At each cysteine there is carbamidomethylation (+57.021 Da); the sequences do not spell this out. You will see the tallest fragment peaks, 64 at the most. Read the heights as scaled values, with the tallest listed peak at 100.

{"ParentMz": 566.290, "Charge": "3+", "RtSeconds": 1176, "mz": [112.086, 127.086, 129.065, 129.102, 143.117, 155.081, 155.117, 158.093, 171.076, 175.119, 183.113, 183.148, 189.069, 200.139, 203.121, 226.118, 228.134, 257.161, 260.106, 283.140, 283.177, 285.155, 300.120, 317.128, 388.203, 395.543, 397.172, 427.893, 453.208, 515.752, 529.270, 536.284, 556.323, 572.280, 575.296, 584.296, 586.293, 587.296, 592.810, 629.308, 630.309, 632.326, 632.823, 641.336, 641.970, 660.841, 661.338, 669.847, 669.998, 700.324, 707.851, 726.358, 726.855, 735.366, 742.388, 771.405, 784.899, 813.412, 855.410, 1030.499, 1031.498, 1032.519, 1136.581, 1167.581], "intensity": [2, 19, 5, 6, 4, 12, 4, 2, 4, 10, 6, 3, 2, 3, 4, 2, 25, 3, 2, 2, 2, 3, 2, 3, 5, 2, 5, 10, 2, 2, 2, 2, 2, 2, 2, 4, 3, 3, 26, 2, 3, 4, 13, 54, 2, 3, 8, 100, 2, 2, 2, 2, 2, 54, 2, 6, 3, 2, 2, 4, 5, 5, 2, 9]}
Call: AGVMGPP[Oxidation]GSRGASGPAGVR (strong, 90%)
Explained intensity: 78%; Bonds covered: 10 of 18; Protein: Collagen alpha-2(I) chain (COL1A2, P08123); Location: 414-432; Residues whose order the peaks leave open: G8-R10, G11-S13, G14-V18
Peak assignments: 112.086 imm. R-NH3, 127.086 int(GP-CO), 129.065 b2, 155.081 int(GP), 158.093 y1-NH3, 171.076 int(P[Oxidation]G), 175.119 y1, 189.069 int(MG), 200.139 a3, 226.118 int(GPA), 228.134 b3, 257.161 y2-NH3, 283.140 int(GPAG), 536.284 y12 2+, 556.323 y6, 584.296 y13-NH3 2+, 592.810 y13 2+, 632.326 y14-H2O 2+, 632.823 y14-NH3 2+, 641.336 y14 2+, 660.841 y15-H2O 2+, 661.338 y15-NH3 2+, 669.847 y15 2+, 726.358 y16-H2O 2+, 726.855 y16-NH3 2+, 735.366 y16 2+, 771.405 y9, 784.899 y17 2+, 813.412 y18 2+, 1167.581 y13-NH3

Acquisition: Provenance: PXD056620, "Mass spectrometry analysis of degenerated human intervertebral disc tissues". The sample was sourced from Homo sapiens. Sample conditions: material: intervertebral disc; clinical group: degenerative disc disease. The protease here was trypsin. Spectra were recorded on Q Exactive HF using HCD fragmentation.